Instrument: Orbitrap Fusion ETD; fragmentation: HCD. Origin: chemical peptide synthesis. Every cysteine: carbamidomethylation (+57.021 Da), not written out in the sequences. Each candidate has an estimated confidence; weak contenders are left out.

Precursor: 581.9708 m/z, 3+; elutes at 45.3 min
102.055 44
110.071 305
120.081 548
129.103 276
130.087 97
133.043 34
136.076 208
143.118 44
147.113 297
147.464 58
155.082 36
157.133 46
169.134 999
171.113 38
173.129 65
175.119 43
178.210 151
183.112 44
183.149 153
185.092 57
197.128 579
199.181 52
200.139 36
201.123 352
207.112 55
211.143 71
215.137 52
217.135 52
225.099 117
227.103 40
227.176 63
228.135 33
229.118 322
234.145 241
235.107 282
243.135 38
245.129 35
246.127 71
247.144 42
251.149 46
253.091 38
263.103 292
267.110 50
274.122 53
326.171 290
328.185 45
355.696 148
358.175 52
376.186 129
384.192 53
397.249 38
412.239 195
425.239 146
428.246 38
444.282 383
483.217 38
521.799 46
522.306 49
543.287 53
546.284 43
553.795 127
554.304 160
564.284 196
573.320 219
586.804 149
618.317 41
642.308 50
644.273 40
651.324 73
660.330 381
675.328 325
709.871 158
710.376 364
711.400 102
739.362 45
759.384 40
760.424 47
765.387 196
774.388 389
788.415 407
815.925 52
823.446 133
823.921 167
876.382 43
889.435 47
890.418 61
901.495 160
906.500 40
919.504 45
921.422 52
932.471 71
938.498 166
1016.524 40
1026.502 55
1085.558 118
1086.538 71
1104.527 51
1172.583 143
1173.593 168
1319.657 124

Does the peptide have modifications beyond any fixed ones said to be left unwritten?
No modification to report.

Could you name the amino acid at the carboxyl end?
K (lysine).

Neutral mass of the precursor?
1742.891 Da, found by subtracting 1.00728 from the m/z and multiplying the difference by 3.

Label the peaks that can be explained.
y1 +K (147.11), y2 +S (234.15), y4 +PL (444.28), y5 +E (573.32), y6 +H (710.38), y6^2 (355.70), y7^2 +L (412.24), y8 +D (938.50), y9 +F (1085.56), y9^2 (543.29), y10 +S (1172.58), y10^2 (586.80), y11 +F (1319.66), y11^2 (660.33), y12^2 +V (709.87), y13^2 +E (774.39), y14^2 +V (823.92), b2 +PV (197.13), b3 +E (326.17), b4 +V (425.24), b8 (921.42), y1-H2O (129.10), y1-NH3 (130.09), y11-H2O^2 (651.32), y13-H2O^2 (765.39), b5-H2O (554.30), b7-H2O (788.42), b9-H2O (1016.52), a2 (169.13), a4 (397.25), int(LS-CO) (173.13), int(LS-H2O) (183.11), int(PL-CO) (183.15), int(LS) (201.12), int(FS-CO) (207.11), int(PL) (211.14), int(EP) (227.10), int(VE) (229.12), int(FS) (235.11), int(VF) (247.14), int(LH) (251.15), int(FD) (263.10), int(HE) (267.11), int(VEV) (328.19), int(EVF-H2O) (358.18), int(EVF) (376.19), imm E (102.06), imm H (110.07), imm F (120.08), y10 M+1 (1173.59)

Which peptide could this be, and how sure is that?
PVEVFSFDLHEPLSK (very strong)

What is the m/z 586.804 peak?
m/z 586.804 = y10^2; the last 10 residues (SFDLHEPLSK), charge 2+.